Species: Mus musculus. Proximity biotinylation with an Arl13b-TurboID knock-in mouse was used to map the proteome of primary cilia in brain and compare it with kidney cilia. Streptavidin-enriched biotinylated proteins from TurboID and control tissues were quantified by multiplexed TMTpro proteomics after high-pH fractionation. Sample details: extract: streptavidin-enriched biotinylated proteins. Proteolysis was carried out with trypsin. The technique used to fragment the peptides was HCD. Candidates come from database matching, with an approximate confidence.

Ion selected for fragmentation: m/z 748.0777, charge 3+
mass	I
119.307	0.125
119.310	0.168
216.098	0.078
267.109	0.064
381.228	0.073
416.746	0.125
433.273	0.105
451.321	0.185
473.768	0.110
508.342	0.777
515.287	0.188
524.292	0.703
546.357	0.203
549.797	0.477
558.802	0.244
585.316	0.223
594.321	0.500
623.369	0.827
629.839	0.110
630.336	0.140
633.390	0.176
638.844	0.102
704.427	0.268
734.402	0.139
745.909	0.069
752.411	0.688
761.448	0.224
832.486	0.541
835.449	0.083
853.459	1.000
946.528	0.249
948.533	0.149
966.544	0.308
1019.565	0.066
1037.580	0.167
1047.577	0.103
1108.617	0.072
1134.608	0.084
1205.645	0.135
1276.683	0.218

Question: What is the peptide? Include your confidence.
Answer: (tmtpro)-QLSAGANTSAALTEDGK(tmtpro)
Conf.: very high
Close rivals: none in contention

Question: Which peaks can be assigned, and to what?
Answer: 216.098 is internal NT; 433.273 is b1+; 451.321 is y1+; 508.342 is y2+; 546.357 is b2+; 623.369 is y3+; 633.390 is b3+; 704.427 is b4+; 734.402 is y4-H2O+; 752.411 is y4+; 761.448 is b5+; 832.486 is b6+; 835.449 is y5-H2O+; 853.459 is y5+; 946.528 is b7+; 948.533 is y6-H2O+; 966.544 is y6+; 1019.565 is y7-H2O+; 1037.580 is y7+; 1047.577 is b8+; 1108.617 is y8+; 1134.608 is b9+; 1205.645 is b10+; 1276.683 is b11+

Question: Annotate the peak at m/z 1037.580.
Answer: What appears at m/z 1037.580 is y7+, namely the last 7 residues (ALTEDGK), charge 1+.